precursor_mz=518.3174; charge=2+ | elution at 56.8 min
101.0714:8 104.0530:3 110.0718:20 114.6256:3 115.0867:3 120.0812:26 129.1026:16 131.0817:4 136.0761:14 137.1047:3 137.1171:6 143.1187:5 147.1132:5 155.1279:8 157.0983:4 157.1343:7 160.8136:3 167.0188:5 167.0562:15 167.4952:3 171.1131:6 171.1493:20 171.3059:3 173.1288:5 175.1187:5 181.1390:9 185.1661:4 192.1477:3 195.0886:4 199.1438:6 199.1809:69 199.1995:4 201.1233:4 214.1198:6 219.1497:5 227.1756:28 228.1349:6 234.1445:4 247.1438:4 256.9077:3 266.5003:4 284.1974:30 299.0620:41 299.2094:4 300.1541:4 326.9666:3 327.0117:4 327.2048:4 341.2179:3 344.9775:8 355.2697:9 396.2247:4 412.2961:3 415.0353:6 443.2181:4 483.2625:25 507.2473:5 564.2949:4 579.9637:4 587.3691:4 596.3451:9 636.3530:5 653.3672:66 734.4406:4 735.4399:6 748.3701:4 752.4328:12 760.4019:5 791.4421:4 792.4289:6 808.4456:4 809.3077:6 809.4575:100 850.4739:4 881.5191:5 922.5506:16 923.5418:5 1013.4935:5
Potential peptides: {"ILGVGISTGGR[+6.0201]": "99%"}
Formula: C38[13C]6H80N14O14
Precursor mass error: +2.2 ppm
Intensity explained: 53%
Taxon: Homo sapiens
Precursor neutral mass: 1034.620 Da
What each peak is: internal GV-CO (129.10), internal LG-CO (143.12), internal GV (157.10), internal LG (171.11), internal IS-CO (173.13), y1 (181.14), a2 (199.18), internal IS (201.12), internal GVG (214.12), b2 (227.18), b3 (284.20), internal LGVG (327.20), y5 (483.26), y6 (596.35), y7 (653.37), y8 (752.43), y9-H2O (791.44), y9-NH3 (792.43), y9 (809.46), y10 (922.55)

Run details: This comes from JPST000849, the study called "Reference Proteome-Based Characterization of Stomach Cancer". Species sampled: Homo sapiens. Recorded for this sample: strain: SNU-1; material: cells; health: stomach cancer; fraction: fraction 7. Protein cleavage by trypsin. Which instrument and fragmentation? Q Exactive and HCD.